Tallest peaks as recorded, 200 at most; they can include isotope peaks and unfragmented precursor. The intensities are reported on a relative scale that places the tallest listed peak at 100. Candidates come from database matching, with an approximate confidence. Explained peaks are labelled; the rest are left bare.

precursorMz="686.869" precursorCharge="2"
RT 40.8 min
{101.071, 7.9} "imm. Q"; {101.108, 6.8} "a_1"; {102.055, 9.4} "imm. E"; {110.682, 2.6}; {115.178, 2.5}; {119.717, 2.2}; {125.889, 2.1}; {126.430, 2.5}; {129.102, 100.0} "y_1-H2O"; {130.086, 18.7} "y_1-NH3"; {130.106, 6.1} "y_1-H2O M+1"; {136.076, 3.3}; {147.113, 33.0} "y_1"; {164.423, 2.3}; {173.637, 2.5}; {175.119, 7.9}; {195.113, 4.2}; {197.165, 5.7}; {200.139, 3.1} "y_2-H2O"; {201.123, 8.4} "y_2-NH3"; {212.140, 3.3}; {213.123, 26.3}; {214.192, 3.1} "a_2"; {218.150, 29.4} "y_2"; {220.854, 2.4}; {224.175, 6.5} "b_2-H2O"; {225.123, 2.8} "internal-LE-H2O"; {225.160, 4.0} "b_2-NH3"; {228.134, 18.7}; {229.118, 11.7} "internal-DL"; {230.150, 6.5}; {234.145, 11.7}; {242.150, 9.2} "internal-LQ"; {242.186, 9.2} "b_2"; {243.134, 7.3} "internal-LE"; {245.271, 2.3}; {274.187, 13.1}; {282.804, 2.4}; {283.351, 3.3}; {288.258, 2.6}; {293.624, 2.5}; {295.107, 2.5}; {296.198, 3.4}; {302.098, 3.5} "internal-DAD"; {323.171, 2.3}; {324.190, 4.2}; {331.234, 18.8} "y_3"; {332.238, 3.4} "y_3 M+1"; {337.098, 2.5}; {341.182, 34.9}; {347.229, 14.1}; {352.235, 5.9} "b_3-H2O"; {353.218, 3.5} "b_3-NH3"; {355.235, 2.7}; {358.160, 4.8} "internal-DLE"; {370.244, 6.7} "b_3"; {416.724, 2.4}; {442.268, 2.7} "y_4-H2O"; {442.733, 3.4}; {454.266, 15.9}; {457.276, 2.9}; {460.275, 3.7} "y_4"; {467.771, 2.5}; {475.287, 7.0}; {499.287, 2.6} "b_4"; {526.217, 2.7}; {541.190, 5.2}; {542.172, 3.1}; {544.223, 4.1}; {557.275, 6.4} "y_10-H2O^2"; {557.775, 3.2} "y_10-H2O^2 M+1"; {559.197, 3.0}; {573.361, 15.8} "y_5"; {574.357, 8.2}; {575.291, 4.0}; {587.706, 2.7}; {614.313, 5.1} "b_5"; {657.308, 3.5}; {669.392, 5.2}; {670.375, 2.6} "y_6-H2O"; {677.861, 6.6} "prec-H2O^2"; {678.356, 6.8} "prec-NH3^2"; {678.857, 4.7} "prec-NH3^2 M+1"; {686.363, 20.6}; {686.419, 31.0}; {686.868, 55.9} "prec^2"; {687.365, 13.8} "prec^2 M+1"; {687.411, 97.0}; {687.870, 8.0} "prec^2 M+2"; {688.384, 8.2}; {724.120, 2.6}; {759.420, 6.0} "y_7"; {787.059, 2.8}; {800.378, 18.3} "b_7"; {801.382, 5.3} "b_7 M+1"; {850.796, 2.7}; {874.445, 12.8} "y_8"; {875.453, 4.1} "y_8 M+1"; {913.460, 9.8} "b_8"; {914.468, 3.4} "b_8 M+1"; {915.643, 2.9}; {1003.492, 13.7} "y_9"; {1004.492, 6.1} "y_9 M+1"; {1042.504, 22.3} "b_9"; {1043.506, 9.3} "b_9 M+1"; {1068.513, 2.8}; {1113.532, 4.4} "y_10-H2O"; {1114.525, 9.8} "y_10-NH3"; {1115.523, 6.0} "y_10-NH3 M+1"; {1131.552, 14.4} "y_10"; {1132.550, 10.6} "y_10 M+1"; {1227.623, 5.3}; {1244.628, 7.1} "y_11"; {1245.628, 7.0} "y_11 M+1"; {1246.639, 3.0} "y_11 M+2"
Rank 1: KLQEDADLELAK
Match probability: 99%
PTMs: none; Monoisotopic mass: 1371.7246 Da; Share of listed intensity explained: 58%; Bonds covered: 10 of 11; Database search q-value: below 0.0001; Protein's organism: Dicentrarchus labrax; Observed mass: 1371.723 Da

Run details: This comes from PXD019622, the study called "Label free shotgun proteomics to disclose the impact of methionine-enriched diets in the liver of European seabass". Sample: Dicentrarchus labrax. Sample conditions: material: liver; time: 85 days of feeding. The peptides result from digestion with trypsin. The instrument was Q Exactive.